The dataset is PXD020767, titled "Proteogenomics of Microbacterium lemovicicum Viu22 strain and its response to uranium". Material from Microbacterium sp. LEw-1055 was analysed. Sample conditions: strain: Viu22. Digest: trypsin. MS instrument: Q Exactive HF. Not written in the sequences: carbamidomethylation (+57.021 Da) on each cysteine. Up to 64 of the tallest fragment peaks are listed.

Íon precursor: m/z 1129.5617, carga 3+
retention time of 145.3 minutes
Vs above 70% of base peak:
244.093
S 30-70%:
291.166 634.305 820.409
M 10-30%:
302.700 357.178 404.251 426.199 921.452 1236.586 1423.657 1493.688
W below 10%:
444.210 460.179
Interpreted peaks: {"291.166": "y3 +SGK", "404.251": "y4 +L", "634.305": "y6 +DD", "820.409": "y8 +SV", "921.452": "y9 +T", "1236.586": "y12 +SDI", "1493.688": "y15 +AAD", "244.093": "b2 +DQ", "357.178": "b3 +I", "444.210": "b4 +S", "426.199": "b4-H2O"}
Putative peptide: DQISFAGPYFVTGQGLLVAADSDITSVDDLSGK - 90%
Formula: C150H232N36O53; Theoretical neutral mass: 3385.6565 Da; Error: +2.0 ppm; Bonds covered: 10 of 32; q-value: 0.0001; Neutral mass: 3385.663 Da; Stretches of unproven order: D1-Q2, F5-V18, A19-D21, S22-I24, S26-V27, S31-K33